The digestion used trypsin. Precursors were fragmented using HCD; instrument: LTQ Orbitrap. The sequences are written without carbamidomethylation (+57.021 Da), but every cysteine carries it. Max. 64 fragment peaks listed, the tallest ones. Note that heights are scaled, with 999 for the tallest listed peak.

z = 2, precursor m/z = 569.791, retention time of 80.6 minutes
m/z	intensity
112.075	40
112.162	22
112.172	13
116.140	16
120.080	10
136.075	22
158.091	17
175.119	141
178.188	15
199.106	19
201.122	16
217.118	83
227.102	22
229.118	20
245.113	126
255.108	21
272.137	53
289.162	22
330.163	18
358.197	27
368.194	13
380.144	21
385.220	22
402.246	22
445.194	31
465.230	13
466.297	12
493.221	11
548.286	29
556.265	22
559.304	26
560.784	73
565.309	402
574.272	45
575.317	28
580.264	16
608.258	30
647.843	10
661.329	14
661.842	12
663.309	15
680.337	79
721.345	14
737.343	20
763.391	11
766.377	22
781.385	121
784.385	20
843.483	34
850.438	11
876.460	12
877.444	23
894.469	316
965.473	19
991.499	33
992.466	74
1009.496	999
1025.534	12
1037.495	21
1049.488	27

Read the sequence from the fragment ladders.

Given a precursor m/z of 569.791 and a charge of 2+, the neutral mass equals 1137.567 Da.

Reading the y ions from the C-terminus, with water plus a proton (19.018) as the start:
y1 175.119: +156.101 = R
y2 289.162: +114.043 = N
y3 402.246: +113.084 = L/I
y4 565.309: +163.063 = Y
y5 680.337: +115.028 = D
y6 781.385: +101.048 = T
y7 894.469: +113.084 = L/I
y8 1009.496: +115.027 = D
Interval from the last y ion to the full peptide (MH+): 129.08 = T with the terminal +28.03

b series from the N-terminal end, starting value H+ (1.007):
b2 245.113: +244.106 = a gap that fits F + P, or L/I + M, or M(+15.99) + P (order open)
b3 358.197: +113.084 = L/I
b5 574.272: +216.075 = a gap that fits D + T, or E + S (order open)

The peptide [+28.0313]-TDLTDYLNR is the match, with a theoretical mass of 1137.567 Da. These steps cannot tell L from I.

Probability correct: 90%
Ion assignments: 175.12 y1 | 289.16 y2 | 402.25 y3 | 565.31 y4 | 680.34 y5 | 781.39 y6 | 894.47 y7 | 1009.50 y8 | 245.11 b2 | 358.20 b3 | 574.27 b5 | 158.09 y1-NH3 | 272.14 y2-NH3 | 385.22 y3-NH3 | 548.29 y4-NH3 | 663.31 y5-NH3 | 876.46 y7-H2O | 877.44 y7-NH3 | 992.47 y8-NH3 | 227.10 b2-H2O | 556.27 b5-H2O | 217.12 a2 | 560.78 parent-H2O++ | 201.12 int. DL-CO | 229.12 int. DL | 380.14 int. TDY | 445.19 int. DLTD | 136.08 Y immonium